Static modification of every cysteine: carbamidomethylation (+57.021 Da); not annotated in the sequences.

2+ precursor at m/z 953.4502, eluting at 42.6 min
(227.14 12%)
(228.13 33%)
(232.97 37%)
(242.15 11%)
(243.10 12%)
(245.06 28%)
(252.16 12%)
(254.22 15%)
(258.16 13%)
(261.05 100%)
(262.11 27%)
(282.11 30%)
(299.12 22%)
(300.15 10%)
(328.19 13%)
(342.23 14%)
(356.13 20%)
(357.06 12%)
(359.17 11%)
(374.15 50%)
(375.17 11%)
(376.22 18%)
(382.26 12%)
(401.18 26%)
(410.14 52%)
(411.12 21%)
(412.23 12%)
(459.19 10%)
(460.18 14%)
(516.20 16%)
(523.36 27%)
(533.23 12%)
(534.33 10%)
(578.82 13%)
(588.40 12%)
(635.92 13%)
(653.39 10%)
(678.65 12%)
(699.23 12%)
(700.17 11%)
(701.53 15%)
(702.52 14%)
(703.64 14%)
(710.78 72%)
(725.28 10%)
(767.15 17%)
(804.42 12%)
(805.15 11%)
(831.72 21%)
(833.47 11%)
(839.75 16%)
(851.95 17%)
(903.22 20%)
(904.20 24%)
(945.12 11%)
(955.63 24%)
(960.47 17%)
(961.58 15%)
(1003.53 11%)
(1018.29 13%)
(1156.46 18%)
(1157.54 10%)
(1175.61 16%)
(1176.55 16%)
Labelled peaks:
- 254.22: a3+
- 282.11: b3+
- 382.26: a4+
- 410.14: b4+
- 523.36: b5+
- 635.92: y11++
- 903.22: y8+
- 1003.53: b9+
- 1018.29: y9+
Ranked matches:
1. [-17.0265]-QAVQILDHDIRGEQDGE (0.90)
PTMs: cyclisation to pyroglutamate on the N-terminus
Chemical formula: C79H124N24O31
Calculated mass: 1904.8864 Da
Precursor mass error: -0.3 ppm
Explained intensity: 16%
Bonds covered: 6 of 16
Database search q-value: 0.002
Taxon: Bacillus subtilis

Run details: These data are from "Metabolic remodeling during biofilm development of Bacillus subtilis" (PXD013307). In terms of species, the sample is from Bacillus subtilis subsp. subtilis NCIB 3610 = ATCC 6051 = DSM 10. Sample conditions: strain: NCIB 3610; material: pellicle biofilm cells; time: 28 h. Enzymatic digestion was performed using trypsin. Fragmentation type: HCD. Fragment m/z values are accurate only to about 0.5.